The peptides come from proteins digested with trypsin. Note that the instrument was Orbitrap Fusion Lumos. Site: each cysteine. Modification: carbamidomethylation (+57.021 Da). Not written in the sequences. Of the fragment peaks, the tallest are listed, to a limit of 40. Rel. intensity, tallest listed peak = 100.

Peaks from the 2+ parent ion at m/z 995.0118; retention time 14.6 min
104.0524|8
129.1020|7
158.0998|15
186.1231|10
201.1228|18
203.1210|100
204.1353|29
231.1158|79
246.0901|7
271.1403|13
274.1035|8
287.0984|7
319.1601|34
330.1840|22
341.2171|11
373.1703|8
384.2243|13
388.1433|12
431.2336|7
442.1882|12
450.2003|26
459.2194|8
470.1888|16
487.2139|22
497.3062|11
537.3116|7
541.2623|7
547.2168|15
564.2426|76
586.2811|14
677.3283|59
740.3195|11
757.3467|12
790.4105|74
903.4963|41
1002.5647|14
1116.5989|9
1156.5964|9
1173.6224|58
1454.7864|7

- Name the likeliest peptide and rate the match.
  MVVTGDNVGNVILLNMDGK (very high)

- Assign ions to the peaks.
  104.0524	immonium M
129.1020	y1-18
186.1231	y2-18
201.1228	int. VT
203.1210	a2
204.1353	y2
231.1158	b2
246.0901	int. NM
271.1403	int. NVG
274.1035	int. TGD
287.0984	int. GDN
319.1601	y3
330.1840	b3
341.2171	int. LLN
373.1703	int. VTGD
384.2243	int. GNVI
388.1433	int. TGDN
431.2336	b4
450.2003	y4
547.2168	y5-17
564.2426	y5
677.3283	y6
790.4105	y7
903.4963	y8
1002.5647	y9
1116.5989	y10
1156.5964	y11-17
1173.6224	y11